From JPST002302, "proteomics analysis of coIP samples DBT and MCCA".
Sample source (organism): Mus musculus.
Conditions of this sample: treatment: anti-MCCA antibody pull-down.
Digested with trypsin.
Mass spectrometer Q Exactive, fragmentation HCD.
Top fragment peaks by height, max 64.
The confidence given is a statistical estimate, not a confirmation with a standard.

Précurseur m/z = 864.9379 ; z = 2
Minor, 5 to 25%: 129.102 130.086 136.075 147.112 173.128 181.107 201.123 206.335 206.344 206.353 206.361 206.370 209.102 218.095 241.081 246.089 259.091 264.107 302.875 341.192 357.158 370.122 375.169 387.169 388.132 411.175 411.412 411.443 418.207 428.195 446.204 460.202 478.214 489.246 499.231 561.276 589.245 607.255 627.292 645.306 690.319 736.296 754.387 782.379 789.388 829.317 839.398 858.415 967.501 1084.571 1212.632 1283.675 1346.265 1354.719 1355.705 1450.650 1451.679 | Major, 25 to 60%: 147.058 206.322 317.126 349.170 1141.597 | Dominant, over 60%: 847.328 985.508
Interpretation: no confident match
Measured neutral mass: 1727.861 Da